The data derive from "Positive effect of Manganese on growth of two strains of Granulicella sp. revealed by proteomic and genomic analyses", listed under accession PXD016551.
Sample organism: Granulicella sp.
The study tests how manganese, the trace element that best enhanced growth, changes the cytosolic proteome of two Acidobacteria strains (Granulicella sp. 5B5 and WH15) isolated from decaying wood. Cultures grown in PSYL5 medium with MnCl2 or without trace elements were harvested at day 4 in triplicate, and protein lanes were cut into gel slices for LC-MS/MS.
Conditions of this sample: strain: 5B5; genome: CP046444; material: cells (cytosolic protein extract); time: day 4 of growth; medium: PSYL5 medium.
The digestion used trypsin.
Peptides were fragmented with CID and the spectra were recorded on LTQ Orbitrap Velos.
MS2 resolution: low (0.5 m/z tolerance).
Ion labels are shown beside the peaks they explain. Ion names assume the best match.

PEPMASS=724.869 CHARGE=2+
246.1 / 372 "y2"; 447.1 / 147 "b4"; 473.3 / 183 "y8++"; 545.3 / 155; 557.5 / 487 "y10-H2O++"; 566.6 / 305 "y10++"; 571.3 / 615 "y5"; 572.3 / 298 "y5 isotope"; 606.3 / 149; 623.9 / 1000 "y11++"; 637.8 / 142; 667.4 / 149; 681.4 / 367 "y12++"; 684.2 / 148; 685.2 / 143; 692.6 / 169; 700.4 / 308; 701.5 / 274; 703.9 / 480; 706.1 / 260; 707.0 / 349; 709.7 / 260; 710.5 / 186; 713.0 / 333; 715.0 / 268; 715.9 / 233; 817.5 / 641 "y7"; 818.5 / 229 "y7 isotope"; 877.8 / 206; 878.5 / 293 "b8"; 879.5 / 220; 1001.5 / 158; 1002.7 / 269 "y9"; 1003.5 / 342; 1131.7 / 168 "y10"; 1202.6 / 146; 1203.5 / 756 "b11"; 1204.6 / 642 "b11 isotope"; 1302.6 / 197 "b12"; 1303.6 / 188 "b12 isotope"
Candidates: {"SN[Deamidated]DEGKVFPLDVK": "98%"}
PTMs: deamidation on N2 | Formula: C64H101N15O23 | Calculated mass: 1447.7195 Da | Share of listed intensity explained: 59% | Bond coverage: 9 of 12